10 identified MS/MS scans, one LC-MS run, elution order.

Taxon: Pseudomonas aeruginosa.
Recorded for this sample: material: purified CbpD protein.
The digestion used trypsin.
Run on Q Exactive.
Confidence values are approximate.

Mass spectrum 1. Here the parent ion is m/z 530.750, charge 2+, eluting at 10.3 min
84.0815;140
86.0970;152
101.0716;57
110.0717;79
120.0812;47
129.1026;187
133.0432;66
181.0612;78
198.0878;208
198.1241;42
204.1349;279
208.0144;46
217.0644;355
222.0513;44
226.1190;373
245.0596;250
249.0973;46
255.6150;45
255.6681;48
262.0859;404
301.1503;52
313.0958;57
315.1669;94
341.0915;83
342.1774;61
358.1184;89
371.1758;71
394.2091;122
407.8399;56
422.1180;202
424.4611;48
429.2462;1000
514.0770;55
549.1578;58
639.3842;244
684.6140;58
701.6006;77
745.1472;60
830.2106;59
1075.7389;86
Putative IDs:
1. M[Oxidation]NC[Carbamidomethyl]PLPQGK (98%)
Annotated peaks:
- immonium K-17, 84.0815
- immonium L/I, 86.0970
- immonium Q, 101.0716
- y1-18, 129.1026
- immonium C(cam), 133.0432
- b2-64, 198.0878
- internal PQ-28, 198.1241
- y2, 204.1349
- internal PQ, 226.1190
- b2-17, 245.0596
- b2, 262.0859
- y3-17, 315.1669
- b3-64, 358.1184
- internal C[Carbamidomethyl]PL, 371.1758
- b3, 422.1180
- y4, 429.2462
- y6, 639.3842

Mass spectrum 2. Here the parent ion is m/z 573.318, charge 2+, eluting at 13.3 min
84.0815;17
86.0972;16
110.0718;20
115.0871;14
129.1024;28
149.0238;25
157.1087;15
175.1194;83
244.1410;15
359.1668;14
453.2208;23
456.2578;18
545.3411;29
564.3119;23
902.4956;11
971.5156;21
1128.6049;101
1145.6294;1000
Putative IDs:
1. SRDLEKLER (90%)
Annotated peaks:
- immonium K-17, 84.0815
- immonium L/I, 86.0972
- y1-18, 157.1087
- y1, 175.1194
- b2, 244.1410
- b3, 359.1668
- y4, 545.3411
- precursor-18^2+, 564.3119
- y7, 902.4956
- b8, 971.5156
- precursor, 1145.6294

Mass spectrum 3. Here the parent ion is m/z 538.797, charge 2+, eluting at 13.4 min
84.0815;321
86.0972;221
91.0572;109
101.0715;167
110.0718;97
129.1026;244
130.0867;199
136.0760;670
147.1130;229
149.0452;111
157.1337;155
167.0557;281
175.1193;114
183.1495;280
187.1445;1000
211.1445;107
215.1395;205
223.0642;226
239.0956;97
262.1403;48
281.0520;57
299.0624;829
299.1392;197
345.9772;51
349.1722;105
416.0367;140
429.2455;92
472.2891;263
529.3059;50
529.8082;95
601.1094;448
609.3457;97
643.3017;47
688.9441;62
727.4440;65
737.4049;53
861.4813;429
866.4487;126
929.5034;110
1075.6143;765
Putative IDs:
1. PLEQHPLSR (99%)
Annotated peaks:
- immonium L/I, 86.0972
- immonium Q, 101.0715
- immonium H, 110.0718
- y1, 175.1193
- a2, 183.1495
- b2, 211.1445
- y4, 472.2891
- y5, 609.3457
- y6, 737.4049
- y7, 866.4487

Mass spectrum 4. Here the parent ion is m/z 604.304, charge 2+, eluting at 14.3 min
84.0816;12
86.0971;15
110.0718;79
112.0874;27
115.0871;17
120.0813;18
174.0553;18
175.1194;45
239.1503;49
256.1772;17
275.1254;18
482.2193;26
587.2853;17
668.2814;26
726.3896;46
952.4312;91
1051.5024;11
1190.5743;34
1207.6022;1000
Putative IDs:
1. VRGQVGEFC[Carbamidomethyl]R (90%)
Annotated peaks:
- immonium R-17, 112.0874
- immonium F, 120.0813
- y1, 175.1194
- b2-17, 239.1503
- b2, 256.1772
- y3, 482.2193
- y5, 668.2814
- b7, 726.3896
- y8, 952.4312
- precursor, 1207.6022

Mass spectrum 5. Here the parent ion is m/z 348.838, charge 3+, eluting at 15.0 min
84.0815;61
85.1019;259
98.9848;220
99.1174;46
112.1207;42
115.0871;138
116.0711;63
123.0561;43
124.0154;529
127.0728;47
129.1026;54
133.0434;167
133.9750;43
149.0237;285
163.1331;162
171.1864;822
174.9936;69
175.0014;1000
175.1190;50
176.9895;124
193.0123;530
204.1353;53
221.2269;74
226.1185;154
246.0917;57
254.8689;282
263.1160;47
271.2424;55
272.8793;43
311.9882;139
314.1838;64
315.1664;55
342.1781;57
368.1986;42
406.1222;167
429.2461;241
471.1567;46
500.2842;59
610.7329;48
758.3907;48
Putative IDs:
1. MNC[Carbamidomethyl]PLPQGK (90%)
Annotated peaks:
- immonium K-17, 84.0815
- y1-18, 129.1026
- immonium C(cam), 133.0434
- y2, 204.1353
- b2, 246.0917
- y3-18, 314.1838
- y3-17, 315.1664
- b3, 406.1222
- y4, 429.2461

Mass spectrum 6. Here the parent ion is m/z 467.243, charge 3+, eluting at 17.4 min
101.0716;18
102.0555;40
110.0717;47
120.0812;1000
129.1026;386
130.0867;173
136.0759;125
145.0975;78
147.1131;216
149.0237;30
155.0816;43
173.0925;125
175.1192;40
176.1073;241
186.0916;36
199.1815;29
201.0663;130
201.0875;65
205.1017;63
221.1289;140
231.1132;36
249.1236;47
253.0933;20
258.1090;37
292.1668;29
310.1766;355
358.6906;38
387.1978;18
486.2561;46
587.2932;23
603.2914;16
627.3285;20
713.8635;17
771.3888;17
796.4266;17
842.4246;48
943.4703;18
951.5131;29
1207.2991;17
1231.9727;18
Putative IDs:
1. FTAEGVKEIDYK (90%)
Annotated peaks:
- immonium E, 102.0555
- immonium F, 120.0812
- y1-18, 129.1026
- y1-17, 130.0867
- immonium Y, 136.0759
- internal TA-28, 145.0975
- y1, 147.1131
- internal TA-18, 155.0816
- internal TA, 173.0925
- internal AE, 201.0875
- a2, 221.1289
- b2-18, 231.1132
- b2, 249.1236
- internal AEG, 258.1090
- a3, 292.1668
- y2, 310.1766
- b7-17^2+, 358.6906
- internal KEID, 486.2561
- b6-18, 587.2932
- y8, 951.5131

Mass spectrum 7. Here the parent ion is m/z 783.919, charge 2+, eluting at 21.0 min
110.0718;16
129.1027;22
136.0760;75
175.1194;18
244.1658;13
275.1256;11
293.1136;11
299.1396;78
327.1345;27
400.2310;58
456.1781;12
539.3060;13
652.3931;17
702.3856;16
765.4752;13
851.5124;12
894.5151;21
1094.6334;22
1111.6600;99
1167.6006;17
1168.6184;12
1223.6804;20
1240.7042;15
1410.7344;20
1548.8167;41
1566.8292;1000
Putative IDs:
1. YYESIELLRPAGR (90%)
Annotated peaks:
- immonium Y, 136.0760
- y1, 175.1194
- a2, 299.1396
- b2, 327.1345
- y4, 400.2310
- b3, 456.1781
- y5-17, 539.3060
- y6-17, 652.3931
- y12^2+, 702.3856
- y7-17, 765.4752
- y8-17, 894.5151
- y10-17, 1094.6334
- y10, 1111.6600
- b9, 1167.6006
- y11-17, 1223.6804
- y11, 1240.7042
- precursor, 1566.8292

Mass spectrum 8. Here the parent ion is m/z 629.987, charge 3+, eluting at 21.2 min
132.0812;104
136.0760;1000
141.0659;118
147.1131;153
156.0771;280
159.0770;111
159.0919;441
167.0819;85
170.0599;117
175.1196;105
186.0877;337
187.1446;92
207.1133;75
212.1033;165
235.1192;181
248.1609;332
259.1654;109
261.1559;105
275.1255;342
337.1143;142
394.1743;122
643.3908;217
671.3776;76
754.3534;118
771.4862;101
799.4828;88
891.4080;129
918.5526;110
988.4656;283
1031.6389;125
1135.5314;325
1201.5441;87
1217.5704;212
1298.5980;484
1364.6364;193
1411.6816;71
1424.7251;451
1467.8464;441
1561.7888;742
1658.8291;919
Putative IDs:
1. ASAPHATRYFDFYITK (98%)
Annotated peaks:
- immonium Y, 136.0760
- b2-18, 141.0659
- y1, 147.1131
- b2, 159.0770
- b3-18, 212.1033
- internal PH, 235.1192
- y2, 248.1609
- y5, 671.3776
- b11, 1217.5704
- b12, 1364.6364
- y11, 1424.7251
- y12, 1561.7888
- y13, 1658.8291

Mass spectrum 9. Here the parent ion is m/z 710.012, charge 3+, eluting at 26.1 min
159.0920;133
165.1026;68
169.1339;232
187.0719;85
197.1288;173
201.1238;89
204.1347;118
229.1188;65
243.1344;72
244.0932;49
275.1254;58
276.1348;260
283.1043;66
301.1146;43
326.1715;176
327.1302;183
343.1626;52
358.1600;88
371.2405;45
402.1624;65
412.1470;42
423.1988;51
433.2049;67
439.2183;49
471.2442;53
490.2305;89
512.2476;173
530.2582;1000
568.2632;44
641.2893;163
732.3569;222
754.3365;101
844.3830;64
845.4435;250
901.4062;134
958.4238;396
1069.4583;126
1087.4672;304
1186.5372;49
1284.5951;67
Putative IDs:
1. FQVDIELPVEGGGEQPGGDGK (99%)
Annotated peaks:
- internal PV-28, 169.1339
- internal EG, 187.0719
- internal PV, 197.1288
- internal DI-28, 201.1238
- y2, 204.1347
- internal DI, 229.1188
- internal IE, 243.1344
- internal EGG, 244.0932
- b2, 276.1348
- internal EGGG, 301.1146
- internal PVE, 326.1715
- internal PGGD, 327.1302
- internal QVD, 343.1626
- internal DIE, 358.1600
- y5, 433.2049
- internal DIEL, 471.2442
- b4, 490.2305
- y6-18, 512.2476
- y6, 530.2582
- y7-17, 641.2893
- b6, 732.3569
- y9, 844.3830
- b7, 845.4435
- y10, 901.4062
- y11, 958.4238
- y12-18, 1069.4583
- y12, 1087.4672
- y13, 1186.5372

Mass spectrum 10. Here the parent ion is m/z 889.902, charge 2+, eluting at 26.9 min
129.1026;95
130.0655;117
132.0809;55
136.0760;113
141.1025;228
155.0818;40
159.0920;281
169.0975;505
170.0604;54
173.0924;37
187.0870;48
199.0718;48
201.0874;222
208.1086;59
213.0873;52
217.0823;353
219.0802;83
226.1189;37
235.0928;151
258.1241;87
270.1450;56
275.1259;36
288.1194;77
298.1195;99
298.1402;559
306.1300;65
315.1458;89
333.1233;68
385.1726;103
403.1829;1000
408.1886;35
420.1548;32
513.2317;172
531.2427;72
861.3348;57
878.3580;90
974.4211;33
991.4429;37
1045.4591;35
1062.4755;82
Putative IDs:
1. M[Oxidation]ANSESLEIAWQPAES (99%)
Annotated peaks:
- internal PA-28, 141.1025
- b2-64, 155.0818
- immonium W, 159.0920
- internal PA, 169.0975
- internal AE-28, 173.0924
- internal AE, 201.0874
- y2-18, 217.0823
- b2, 219.0802
- internal QP, 226.1189
- y2, 235.0928
- internal AW, 258.1241
- y3-18, 288.1194
- internal PAE, 298.1402
- y3, 306.1300
- internal WQ, 315.1458
- b3, 333.1233
- y4-18, 385.1726
- y4, 403.1829
- b4, 420.1548
- y5-18, 513.2317
- y5, 531.2427
- b8-17, 861.3348
- b8, 878.3580
- b9-17, 974.4211
- b9, 991.4429
- b10-17, 1045.4591
- b10, 1062.4755